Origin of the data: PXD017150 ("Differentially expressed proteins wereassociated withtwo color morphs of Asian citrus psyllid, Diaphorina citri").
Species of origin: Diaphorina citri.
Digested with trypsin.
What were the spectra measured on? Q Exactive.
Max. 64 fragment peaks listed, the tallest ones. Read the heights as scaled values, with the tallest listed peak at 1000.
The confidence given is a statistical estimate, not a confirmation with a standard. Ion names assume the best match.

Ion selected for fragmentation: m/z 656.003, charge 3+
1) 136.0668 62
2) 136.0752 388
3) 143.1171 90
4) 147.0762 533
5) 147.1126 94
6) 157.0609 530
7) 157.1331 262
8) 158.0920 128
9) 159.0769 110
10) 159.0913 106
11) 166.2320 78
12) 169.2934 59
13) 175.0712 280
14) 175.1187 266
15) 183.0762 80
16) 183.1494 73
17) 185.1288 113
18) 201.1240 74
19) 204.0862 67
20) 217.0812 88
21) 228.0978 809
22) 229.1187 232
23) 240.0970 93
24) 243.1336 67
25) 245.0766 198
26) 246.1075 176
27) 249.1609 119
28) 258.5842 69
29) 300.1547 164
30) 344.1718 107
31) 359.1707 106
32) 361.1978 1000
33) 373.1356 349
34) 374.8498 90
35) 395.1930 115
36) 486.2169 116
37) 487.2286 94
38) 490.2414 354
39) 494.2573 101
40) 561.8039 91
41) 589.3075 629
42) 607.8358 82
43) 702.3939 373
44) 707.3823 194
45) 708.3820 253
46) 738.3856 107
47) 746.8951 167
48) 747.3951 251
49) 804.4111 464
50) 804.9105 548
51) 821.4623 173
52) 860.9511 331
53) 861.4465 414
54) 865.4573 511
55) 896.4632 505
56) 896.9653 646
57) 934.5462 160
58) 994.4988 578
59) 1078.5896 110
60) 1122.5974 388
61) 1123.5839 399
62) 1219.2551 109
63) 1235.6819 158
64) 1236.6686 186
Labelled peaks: 175.1187 = y1 +R, 361.1978 = y2 +W, 490.2414 = y3 +E, 589.3075 = y4 +V, 702.3939 = y5 +I, 865.4573 = y6 +Y, 994.4988 = y7 +E, 1122.5974 = y8 +K, 561.8039 = y8²⁺, 1235.6819 = y9 +L, 746.8951 = y11²⁺ +EQ, 804.4111 = y12²⁺ +D, 860.9511 = y13²⁺ +L, 896.4632 = y14²⁺ +A, 175.0712 = b2 +SS, 246.1075 = b3 +A, 158.0920 = y1-NH3, 344.1718 = y2-NH3, 738.3856 = y11-NH3²⁺, 157.0609 = b2-H2O, 228.0978 = b3-H2O, 147.0762 = a2, 157.1331 = int. AL-CO, 159.0769 = int. SA, 185.1288 = int. AL, 201.1240 = int. LD-CO, 217.0812 = int. DE-CO, 229.1187 = int. LD, 245.0766 = int. DE, 300.1547 = int. ALD, 373.1356 = int. DEQ, 486.2169 = int. LDEQ, 136.0752 = imm. Y, 159.0913 = imm. W, 747.3951 = y11²⁺ isotope, 804.9105 = y12²⁺ isotope, 861.4465 = y13²⁺ isotope, 896.9653 = y14²⁺ isotope
Suggested sequence: SSALDEQLKEYIVEWR [0.99]
Formula: C88H136N22O29
Theoretical neutral mass: 1964.9844 Da
Intensity explained: 80%
Backbone bonds with an ion: 13 of 15
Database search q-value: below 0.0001
Protein: Troponin T isoform X4 (LOC103514096, A0A3Q0J8A6)
Species: Diaphorina citri
Precursor neutral mass: 1964.987 Da